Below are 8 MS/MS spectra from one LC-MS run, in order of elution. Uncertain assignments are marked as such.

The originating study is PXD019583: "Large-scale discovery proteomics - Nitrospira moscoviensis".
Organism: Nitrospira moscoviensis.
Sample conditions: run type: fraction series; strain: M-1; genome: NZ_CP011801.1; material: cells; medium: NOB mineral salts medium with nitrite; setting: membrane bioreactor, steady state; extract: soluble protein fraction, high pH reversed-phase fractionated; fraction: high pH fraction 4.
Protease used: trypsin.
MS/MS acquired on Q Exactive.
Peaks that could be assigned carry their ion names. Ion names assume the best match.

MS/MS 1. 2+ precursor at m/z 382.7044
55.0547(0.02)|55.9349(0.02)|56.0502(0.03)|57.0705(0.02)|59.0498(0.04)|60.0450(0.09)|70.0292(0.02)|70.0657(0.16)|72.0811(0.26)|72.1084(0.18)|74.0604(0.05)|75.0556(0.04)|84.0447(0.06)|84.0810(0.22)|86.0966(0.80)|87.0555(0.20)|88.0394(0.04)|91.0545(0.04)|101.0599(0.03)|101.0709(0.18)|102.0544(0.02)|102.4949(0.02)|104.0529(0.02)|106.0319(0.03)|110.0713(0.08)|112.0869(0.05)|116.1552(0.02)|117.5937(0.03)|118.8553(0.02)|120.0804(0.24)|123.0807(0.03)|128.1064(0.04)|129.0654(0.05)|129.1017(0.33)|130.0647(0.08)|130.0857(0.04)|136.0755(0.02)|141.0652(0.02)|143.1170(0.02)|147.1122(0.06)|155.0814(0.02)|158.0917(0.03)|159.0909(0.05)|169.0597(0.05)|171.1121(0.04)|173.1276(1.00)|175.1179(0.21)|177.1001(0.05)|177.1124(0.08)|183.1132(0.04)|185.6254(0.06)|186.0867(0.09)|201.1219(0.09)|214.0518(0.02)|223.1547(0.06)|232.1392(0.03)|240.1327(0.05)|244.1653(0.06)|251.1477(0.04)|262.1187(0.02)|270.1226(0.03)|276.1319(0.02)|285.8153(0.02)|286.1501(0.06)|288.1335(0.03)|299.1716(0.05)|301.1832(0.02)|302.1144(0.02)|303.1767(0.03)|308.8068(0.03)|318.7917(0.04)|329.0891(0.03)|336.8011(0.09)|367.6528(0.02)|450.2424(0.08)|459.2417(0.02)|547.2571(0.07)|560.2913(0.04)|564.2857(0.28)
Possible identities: unassigned

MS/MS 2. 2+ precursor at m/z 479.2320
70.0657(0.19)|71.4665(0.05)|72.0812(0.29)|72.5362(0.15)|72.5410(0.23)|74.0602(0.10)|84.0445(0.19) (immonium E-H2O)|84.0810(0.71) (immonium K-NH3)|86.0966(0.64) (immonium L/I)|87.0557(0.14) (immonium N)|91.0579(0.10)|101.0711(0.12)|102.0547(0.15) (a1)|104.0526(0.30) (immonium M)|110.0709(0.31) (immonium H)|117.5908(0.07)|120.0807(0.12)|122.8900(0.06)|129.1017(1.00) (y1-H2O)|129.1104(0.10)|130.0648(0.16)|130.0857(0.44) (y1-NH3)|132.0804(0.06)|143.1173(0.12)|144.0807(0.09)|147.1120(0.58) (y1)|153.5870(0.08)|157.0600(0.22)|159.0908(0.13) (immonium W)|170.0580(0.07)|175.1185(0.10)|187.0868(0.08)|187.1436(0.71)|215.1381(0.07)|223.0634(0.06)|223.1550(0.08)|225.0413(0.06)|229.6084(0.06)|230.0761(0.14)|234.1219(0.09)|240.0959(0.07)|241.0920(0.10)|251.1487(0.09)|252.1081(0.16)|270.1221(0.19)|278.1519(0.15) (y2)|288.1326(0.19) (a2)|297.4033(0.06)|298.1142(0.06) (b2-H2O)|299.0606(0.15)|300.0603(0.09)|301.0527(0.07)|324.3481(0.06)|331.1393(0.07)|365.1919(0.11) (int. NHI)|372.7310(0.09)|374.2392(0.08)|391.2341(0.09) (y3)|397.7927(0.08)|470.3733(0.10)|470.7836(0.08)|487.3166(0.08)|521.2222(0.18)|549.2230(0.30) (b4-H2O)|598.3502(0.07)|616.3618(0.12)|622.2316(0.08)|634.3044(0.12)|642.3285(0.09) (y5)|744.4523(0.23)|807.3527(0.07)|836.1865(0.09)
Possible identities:
#1 EWNHIMK (possible, 60%)
#2 something else (possible, 40%)

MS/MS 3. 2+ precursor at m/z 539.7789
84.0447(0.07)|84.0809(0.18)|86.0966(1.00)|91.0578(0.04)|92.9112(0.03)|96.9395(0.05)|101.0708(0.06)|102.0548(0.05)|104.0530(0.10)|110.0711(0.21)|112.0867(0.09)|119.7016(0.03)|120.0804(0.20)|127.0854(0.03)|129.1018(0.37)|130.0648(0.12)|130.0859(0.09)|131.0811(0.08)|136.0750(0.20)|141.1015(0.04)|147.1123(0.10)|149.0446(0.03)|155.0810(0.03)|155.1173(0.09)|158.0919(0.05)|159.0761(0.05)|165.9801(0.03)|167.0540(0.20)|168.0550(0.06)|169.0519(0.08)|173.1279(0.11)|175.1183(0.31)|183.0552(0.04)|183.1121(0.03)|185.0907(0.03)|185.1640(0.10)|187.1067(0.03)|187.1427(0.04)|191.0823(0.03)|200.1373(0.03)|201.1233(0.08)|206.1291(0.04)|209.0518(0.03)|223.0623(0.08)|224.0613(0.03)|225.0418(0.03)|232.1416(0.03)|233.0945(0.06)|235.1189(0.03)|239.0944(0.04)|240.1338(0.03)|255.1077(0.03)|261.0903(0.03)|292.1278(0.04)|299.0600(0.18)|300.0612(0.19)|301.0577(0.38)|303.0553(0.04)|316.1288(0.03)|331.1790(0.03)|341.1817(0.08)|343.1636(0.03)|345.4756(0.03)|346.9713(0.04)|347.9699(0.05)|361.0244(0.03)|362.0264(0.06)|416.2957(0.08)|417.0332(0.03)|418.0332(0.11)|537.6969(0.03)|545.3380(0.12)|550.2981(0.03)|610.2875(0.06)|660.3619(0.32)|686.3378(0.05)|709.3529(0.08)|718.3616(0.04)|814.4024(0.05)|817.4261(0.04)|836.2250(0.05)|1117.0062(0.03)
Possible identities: unassigned

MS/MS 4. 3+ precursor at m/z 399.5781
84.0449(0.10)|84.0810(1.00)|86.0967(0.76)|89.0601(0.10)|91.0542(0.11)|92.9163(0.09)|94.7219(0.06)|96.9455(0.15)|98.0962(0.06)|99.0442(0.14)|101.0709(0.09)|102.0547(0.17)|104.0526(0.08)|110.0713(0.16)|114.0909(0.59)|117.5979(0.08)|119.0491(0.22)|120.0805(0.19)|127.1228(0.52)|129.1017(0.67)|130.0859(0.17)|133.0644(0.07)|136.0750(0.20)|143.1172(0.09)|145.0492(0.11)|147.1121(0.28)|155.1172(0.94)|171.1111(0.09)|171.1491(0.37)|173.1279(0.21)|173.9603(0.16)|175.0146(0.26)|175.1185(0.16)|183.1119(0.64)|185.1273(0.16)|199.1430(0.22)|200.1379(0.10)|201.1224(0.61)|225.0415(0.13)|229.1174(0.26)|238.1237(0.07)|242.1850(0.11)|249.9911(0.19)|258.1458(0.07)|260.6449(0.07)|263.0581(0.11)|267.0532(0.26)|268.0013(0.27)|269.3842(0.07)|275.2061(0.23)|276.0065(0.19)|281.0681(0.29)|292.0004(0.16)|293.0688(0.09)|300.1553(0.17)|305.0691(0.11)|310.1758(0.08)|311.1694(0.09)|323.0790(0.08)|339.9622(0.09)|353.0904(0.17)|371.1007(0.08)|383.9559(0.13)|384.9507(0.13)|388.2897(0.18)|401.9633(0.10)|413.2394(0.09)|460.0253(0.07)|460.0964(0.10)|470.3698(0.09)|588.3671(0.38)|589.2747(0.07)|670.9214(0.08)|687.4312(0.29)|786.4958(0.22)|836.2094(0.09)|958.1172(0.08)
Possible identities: no peptide assigned

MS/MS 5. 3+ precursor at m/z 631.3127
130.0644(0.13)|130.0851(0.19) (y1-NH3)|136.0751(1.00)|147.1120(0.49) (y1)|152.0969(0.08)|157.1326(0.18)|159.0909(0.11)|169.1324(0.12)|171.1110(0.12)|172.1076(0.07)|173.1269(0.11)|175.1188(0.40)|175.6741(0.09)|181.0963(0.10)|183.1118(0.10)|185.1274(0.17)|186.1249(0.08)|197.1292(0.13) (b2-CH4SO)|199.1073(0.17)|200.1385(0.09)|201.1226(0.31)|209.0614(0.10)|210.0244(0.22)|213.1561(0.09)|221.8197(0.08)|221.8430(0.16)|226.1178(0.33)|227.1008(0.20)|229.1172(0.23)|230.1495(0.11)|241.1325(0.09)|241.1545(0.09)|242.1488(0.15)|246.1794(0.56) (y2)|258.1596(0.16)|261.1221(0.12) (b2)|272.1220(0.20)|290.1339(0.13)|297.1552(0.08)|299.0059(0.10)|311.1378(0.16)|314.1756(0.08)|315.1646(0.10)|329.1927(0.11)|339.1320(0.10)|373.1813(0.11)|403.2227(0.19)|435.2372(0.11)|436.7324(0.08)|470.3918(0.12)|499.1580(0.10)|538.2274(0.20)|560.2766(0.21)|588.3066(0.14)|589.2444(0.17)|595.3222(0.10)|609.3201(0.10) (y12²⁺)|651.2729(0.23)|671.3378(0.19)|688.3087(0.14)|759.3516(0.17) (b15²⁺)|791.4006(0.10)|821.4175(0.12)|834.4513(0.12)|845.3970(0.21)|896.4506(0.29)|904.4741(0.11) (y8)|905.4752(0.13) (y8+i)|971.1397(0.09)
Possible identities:
#1 IM[Oxidation]LDEGGKAGALESEEVK (unlikely, 35%)
#2 something else (likely, 65%)

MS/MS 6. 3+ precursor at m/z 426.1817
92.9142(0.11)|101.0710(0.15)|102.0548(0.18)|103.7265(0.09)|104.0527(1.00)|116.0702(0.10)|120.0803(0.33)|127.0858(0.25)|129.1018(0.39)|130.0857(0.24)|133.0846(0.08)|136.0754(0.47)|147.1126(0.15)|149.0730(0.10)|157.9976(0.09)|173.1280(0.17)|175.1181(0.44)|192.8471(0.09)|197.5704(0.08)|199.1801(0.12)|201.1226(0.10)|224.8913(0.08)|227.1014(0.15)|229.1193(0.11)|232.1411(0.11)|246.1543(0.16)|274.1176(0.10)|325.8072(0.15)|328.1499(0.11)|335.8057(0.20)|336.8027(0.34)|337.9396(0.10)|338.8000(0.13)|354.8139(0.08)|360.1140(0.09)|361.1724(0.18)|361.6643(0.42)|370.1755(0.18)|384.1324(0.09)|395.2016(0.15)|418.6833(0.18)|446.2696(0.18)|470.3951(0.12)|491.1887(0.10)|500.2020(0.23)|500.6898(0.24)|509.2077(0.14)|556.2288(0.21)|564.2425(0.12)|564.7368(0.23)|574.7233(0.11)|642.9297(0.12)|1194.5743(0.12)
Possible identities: none found

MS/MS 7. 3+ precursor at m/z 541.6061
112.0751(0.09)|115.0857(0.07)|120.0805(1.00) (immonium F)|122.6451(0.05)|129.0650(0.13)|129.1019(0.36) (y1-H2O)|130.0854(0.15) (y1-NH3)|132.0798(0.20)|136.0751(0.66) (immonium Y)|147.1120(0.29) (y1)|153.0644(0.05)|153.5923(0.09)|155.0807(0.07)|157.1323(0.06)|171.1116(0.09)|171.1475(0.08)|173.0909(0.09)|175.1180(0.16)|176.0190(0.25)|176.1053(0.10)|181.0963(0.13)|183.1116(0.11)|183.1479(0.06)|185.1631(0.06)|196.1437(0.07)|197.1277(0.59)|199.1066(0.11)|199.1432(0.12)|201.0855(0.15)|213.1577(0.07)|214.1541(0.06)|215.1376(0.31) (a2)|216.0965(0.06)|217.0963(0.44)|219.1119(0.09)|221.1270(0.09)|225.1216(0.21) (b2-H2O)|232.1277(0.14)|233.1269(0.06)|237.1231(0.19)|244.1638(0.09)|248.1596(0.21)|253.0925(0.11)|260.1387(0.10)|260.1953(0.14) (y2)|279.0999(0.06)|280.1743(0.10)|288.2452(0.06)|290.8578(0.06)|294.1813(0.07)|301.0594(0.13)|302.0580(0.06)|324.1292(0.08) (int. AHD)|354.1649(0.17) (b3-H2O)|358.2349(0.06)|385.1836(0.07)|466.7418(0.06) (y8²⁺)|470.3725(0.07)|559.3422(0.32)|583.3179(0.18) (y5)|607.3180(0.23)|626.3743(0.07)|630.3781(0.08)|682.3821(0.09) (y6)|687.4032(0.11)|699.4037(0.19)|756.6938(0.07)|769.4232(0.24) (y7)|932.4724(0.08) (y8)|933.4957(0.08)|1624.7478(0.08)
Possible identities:
#1 ELEAFTYSVAHDLK (probable, 90%)
Molecular formula: C74H111N17O24; Theoretical neutral mass: 1621.7988 Da; Precursor mass error: -1.4 ppm; From protein: histidine kinase (NITMOv2_1523, A0A0K2GAI2); Residues: 291-304; Taxon: Nitrospira moscoviensis; Order taken from the database: E1-T6, A10-D12

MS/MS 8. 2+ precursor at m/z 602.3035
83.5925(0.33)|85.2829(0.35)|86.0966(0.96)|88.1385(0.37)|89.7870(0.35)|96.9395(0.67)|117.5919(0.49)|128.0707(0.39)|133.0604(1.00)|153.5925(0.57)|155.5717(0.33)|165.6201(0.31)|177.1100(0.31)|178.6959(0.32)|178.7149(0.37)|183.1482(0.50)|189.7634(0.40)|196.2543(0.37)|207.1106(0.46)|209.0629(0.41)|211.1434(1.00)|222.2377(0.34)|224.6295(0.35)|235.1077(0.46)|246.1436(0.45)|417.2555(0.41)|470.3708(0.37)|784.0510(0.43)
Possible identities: unassigned